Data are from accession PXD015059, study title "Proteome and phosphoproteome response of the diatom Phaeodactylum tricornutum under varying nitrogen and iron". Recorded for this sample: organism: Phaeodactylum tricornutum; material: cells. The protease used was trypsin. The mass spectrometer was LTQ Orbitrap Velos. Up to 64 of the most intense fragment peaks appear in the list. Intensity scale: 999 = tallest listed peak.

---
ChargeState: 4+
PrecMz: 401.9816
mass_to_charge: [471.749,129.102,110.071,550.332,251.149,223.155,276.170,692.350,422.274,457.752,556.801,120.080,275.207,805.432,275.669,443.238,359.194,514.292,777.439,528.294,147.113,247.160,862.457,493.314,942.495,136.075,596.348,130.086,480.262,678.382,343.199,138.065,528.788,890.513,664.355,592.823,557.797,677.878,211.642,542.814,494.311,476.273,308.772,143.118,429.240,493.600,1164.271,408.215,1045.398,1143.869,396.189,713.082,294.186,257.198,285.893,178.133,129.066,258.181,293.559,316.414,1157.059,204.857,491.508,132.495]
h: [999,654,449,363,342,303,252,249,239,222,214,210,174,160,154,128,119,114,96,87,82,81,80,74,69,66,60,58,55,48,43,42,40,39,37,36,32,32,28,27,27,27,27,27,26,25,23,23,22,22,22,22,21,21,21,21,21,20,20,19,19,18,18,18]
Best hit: HLYFRPAGIGAFKK [99%]
Explained intensity: 75%; Residues whose order the peaks leave open: H1-L2, F4-R5, P6-A7
Assigned peaks: 110.071 Imm-H | 120.080 Imm-F | 129.066 int. AG | 129.102 y1-H2O+ | 130.086 y1-NH3+ | 136.075 Imm-Y | 147.113 y1+ | 211.642 y3++ | 223.155 a2+ | 247.160 y4++ | 251.149 b2+ | 257.198 y2-H2O+ | 258.181 y2-NH3+ | 275.207 y2+ | 275.669 y5++ | 276.170 int. FK | 359.194 b5++ | 422.274 y3+ | 443.238 b7++ | 471.749 b8++ | 493.314 y4+ | 528.294 b9++ | 550.332 y5+ | 556.801 b10++ | 596.348 y11++ | 677.878 y12++ | 678.382 y12++ 13C | 942.495 b8+